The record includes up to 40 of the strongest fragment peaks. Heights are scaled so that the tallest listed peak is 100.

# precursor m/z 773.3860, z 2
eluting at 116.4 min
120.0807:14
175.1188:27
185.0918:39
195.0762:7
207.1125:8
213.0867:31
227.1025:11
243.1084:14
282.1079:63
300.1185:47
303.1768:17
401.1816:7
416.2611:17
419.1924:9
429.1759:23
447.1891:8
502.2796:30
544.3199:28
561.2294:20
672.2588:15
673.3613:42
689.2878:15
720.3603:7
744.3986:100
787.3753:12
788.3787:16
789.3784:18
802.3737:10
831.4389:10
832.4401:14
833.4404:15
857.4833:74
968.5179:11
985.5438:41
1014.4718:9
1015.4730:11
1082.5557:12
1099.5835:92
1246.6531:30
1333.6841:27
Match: DPSFNQLAEQLQR
P(correct): 0.99
Elemental formula: C66H104N20O23
Monoisotopic mass: 1544.7583 Da
Cleavages seen: 11 of 12
Neutral mass: 1544.757 Da
Annotation:
744.3986  y(6)
1099.5835  y(9)
857.4833  y(7)
282.1079  b(3)-H2O
300.1185  b(3)
673.3613  y(5)
985.5438  y(8)
185.0918  a(2)
213.0867  b(2)
1246.6531  y(10)
544.3199  y(4)
175.1188  y(1)
1333.6841  y(11)
429.1759  b(4)-H2O
561.2294  b(5)
416.2611  y(3)
303.1768  y(2)
689.2878  b(6)
672.2588  b(6)-NH3
243.1084  internal NQ
120.0807  imm(F)
1082.5557  y(9)-NH3
968.5179  y(8)-NH3
802.3737  b(7)
419.1924  a(4)
447.1891  b(4)
195.0762  b(2)-H2O

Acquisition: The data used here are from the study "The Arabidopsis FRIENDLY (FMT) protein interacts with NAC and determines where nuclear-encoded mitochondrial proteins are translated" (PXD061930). Origin (species): Arabidopsis thaliana. Experimental condition: material: seedlings; time: 8 days growth, 6 h biotin labelling; medium: liquid medium; extract: streptavidin-purified biotinylated proteins, on-bead trypsin digest. Enzymatic digestion was performed using trypsin. Run on Q Exactive Plus.